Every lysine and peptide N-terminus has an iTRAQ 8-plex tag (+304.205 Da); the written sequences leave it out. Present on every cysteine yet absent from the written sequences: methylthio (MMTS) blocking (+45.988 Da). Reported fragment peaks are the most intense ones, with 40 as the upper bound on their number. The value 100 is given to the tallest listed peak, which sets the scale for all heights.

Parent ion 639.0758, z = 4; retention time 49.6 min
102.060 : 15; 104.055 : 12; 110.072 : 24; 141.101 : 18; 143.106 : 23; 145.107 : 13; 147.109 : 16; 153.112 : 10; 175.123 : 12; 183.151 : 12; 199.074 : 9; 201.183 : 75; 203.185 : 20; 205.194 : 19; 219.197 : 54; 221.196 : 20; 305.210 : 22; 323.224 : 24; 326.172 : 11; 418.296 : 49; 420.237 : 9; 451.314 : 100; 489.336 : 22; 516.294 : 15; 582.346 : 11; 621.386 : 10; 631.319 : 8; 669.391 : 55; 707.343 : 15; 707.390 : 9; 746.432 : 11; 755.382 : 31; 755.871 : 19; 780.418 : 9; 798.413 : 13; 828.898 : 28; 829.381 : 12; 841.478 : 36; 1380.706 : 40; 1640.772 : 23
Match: LAEQAERYDEM[Oxidation]VESMK
Est. probability: 99%
Elemental formula: C94[13C]14H177N27[15N]2O37S2
Intensity explained: 38%
Backbone bonds with an ion: 8 of 15
Taxon: Homo sapiens
Stretches of unproven order: E3-Q4, A5-D9, V12-E13, S14-M15
Interpreted peaks:
104.055  immonium M
418.296  b1
451.314  y1
489.336  b2
669.391  y3
746.432  b4
755.382  b10^2
780.418  y4-18
828.898  b11^2
1380.706  b9

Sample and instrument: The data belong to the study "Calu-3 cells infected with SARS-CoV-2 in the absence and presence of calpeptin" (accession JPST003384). Derived from Homo sapiens. Recorded for this sample: strain: Calu-3; material: cells. Digestion protease: trypsin. The mass spectrometer was TripleTOF 5600.